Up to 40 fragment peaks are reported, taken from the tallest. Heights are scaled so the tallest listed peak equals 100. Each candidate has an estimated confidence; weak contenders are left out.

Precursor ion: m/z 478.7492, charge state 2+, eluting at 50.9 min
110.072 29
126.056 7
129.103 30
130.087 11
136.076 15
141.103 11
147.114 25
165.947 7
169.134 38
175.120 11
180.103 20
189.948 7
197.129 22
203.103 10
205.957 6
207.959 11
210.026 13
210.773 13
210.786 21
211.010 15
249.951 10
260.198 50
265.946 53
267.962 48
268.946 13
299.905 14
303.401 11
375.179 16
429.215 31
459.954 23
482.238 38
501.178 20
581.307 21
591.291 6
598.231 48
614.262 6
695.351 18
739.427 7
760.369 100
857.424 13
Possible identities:
* VPPC[Carbamidomethyl]QDLK (confidence 95%)
PTMs: carbamidomethylation on C4
Formula: C41H69N11O13S
Matched intensity: 45%
Cleavages seen: 4 of 7
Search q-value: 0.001
Protein match: D.melanogaster coding region cloned by GAL4 enhancer trap line (Chchd3, Q24269)
Protein positions: 160-167
Organism: Drosophila melanogaster
Observed mass: 955.484 Da
Residues whose order the peaks leave open: P3-D6
Fragment annotation:
110.072 29 ?
126.056 7 ?
129.103 30 y(1)-H2O
130.087 11 y(1)-NH3
136.076 15 ?
141.103 11 ?
147.114 25 y(1)
165.947 7 ?
169.134 38 a(2)
175.120 11 ?
180.103 20 ?
189.948 7 ?
197.129 22 b(2)
203.103 10 ?
205.957 6 ?
207.959 11 ?
210.026 13 ?
210.773 13 ?
210.786 21 ?
211.010 15 ?
249.951 10 ?
260.198 50 y(2)
265.946 53 ?
267.962 48 ?
268.946 13 ?
299.905 14 ?
303.401 11 ?
375.179 16 ?
429.215 31 y(7) 2+
459.954 23 ?
482.238 38 ?
501.178 20 int(PC[Carbamidomethyl]QD)
581.307 21 ?
591.291 6 ?
598.231 48 int(PPC[Carbamidomethyl]QD)
614.262 6 int(PC[Carbamidomethyl]QDL)
695.351 18 ?
739.427 7 ?
760.369 100 y(6)
857.424 13 y(7)

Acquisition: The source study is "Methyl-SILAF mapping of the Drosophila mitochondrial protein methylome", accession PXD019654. The analysed material came from Drosophila melanogaster. Digestion of the proteins employed trypsin. Acquired with HCD fragmentation.